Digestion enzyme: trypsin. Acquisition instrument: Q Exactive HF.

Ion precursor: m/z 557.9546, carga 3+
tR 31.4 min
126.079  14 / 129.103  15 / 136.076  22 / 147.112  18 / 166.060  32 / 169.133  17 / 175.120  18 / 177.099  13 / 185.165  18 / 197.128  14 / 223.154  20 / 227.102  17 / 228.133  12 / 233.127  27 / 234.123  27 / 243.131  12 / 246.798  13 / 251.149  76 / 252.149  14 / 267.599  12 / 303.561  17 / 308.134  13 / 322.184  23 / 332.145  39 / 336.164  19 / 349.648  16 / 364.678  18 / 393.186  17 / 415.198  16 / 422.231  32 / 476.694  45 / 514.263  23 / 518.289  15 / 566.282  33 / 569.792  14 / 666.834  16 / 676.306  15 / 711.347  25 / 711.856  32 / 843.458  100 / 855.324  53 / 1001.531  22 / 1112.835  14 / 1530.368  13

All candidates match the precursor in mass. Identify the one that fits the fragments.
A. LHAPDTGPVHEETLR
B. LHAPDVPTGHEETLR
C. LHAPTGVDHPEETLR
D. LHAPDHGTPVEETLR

Candidate D.

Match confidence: 99%
Fragment annotation: 126.079 (b(2)(2+)) | 169.133 (internal PV-CO) | 175.120 (y(1)) | 197.128 (internal PV) | 223.154 (a(2)) | 251.149 (b(2)) | 322.184 (b(3)) | 336.164 (b(6)(2+)) | 364.678 (b(7)(2+)) | 393.186 (internal HGTP) | 415.198 (b(8)(2+)) | 422.231 (y(7)(2+)) | 518.289 (y(4)) | 569.792 (y(10)(2+)) | 666.834 (y(12)-H2O(2+)) | 711.347 (y(13)(2+)) | 843.458 (y(7)) | 1001.531 (y(9))